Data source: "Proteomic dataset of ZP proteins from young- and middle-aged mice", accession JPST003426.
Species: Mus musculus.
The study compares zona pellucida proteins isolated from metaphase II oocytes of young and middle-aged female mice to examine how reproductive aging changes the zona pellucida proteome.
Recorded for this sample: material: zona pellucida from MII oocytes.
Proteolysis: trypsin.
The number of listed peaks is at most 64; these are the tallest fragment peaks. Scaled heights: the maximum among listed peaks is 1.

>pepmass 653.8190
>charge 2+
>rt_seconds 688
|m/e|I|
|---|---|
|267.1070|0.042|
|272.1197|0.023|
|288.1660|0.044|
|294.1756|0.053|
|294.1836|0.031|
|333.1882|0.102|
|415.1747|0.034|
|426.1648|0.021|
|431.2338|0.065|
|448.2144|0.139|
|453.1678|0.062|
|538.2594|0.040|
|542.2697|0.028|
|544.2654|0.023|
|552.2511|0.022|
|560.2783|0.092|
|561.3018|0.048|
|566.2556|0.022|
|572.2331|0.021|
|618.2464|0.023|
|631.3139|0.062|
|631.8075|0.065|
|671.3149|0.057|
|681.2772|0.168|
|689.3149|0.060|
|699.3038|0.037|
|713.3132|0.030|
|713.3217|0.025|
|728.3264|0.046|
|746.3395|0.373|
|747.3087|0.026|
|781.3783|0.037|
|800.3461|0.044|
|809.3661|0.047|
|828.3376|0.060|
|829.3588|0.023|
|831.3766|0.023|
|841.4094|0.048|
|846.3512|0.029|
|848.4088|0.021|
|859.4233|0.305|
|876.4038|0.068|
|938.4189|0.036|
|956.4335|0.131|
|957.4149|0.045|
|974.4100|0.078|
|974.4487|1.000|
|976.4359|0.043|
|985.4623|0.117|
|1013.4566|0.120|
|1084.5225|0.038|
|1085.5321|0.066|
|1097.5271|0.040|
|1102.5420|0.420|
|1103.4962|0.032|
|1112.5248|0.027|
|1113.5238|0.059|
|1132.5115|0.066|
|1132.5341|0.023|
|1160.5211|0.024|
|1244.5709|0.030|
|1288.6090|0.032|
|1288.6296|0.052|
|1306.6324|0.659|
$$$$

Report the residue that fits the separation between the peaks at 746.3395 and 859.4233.
gap=113.0838; residue=leucine or isoleucine (L/I); residue mass=113.0841

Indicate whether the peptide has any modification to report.
Yes, it bears carbamidomethylation on the N-terminus.

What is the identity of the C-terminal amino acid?
K, that is, lysine.

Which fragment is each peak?
294.1756  y2
431.2338  y3
560.2783  y4
689.3149  y5
746.3395  y6
859.4233  y7
974.4487  y8
1102.5420  y9
333.1882  b2
448.2144  b3
561.3018  b4
876.4038  b7
1013.4566  b8
1160.5211  b9
542.2697  y4-18
671.3149  y5-18
728.3264  y6-18
841.4094  y7-18
956.4335  y8-18
957.4149  y8-17
1084.5225  y9-18
544.2654  b4-17
848.4088  a7
985.4623  a8
1132.5341  a9
1306.6324  p
267.1070  internal EH
453.1678  internal GEEH

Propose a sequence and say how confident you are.
(cam)-FKDLGEEHFK
ID confidence: 90%

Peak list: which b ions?
b2, b3, b4, b7, b8 and b9.

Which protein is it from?
Albumin (ALB, P02769, Bos taurus), residues 35 to 44.